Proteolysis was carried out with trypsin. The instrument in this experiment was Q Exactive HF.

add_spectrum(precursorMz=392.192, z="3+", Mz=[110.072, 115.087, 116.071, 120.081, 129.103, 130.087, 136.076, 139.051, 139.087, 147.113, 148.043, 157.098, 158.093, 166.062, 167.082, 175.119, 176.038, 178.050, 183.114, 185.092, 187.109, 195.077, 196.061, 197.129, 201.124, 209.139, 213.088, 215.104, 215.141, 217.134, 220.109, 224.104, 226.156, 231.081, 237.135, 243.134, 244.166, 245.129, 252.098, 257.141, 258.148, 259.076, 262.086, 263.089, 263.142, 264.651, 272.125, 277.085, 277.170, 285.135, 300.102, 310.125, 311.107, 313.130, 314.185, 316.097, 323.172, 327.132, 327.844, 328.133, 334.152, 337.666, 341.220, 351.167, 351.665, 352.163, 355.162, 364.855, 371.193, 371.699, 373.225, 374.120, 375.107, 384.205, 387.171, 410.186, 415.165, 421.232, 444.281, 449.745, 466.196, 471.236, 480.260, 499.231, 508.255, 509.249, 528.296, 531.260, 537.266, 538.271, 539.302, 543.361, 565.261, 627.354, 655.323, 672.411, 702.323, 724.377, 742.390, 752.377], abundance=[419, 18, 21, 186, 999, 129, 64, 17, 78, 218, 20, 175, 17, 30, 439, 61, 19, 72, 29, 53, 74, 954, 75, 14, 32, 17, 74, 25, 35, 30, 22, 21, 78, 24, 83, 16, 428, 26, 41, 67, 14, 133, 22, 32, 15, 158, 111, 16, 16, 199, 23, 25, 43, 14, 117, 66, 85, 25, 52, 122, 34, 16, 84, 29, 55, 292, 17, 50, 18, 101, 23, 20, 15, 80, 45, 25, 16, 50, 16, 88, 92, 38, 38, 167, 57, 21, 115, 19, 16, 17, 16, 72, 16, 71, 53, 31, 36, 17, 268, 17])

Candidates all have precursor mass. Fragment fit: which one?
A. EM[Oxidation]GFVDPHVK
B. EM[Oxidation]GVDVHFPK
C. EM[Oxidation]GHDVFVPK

Answer: B (EM[Oxidation]GVDVHFPK). b and y ion matches: 4 for A, 10 for B and 6 for C.

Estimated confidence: high, 99%
Annotation: 110.072 immonium H, 120.081 immonium F, 129.103 y1-H2O, 130.087 y1-NH3, 147.113 y1, 213.088 b2-CH4SO, 226.156 y2-H2O, 244.166 y2, 259.076 b2-H2O, 264.651 y4^2, 272.125 internal GVD, 277.085 b2, 314.185 y5^2, 316.097 b3-H2O, 352.163 internal DVH, 371.193 internal GVDV, 371.699 y6^2, 373.225 y3-H2O, 384.205 internal VHF, 415.165 b4-H2O, 421.232 y7^2, 449.745 y8^2, 499.231 internal DVHF, 528.296 y4, 724.377 y6-H2O, 742.390 y6